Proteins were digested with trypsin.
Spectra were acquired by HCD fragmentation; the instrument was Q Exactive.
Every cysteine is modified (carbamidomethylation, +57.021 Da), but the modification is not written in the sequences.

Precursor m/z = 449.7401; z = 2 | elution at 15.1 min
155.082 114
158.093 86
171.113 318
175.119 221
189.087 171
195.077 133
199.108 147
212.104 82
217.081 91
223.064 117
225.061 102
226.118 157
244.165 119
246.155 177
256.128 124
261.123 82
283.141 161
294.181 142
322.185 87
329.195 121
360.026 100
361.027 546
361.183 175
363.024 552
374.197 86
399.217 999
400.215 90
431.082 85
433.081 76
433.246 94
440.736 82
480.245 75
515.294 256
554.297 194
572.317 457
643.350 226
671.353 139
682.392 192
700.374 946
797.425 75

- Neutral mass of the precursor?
  A neutral mass of 897.466 Da follows from (m/z − 1.00728) × 2.

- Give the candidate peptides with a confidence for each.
  TPGAGPGVSR
Confidence in the match: confident
Also possible: none in contention

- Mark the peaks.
  155.08 PG internal | 158.09 y1-NH3 | 171.11 a2 | 175.12 y1 | 199.11 b2 | 212.10 GPG internal | 226.12 PGA internal | 256.13 b3 | 283.14 PGAG internal | 399.22 y9^2 | 440.74 precursor-H2O^2 | 515.29 y5 | 572.32 y6 | 643.35 y7 | 700.37 y8 | 797.43 y9

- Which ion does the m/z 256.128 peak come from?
  You are looking at b3 at m/z 256.128, which corresponds to the first 3 residues (TPG), charge 1+.

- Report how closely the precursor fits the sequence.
  Calculation gives m/z 449.7407, hence an error of -1.3 ppm.

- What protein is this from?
  ATP-dependent protease ATPase subunit HslU (hslU, O66574), residues 272 to 281.

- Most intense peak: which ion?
  Identity of m/z 399.217: y9^2 - the last 9 residues (PGAGPGVSR), charge 2+.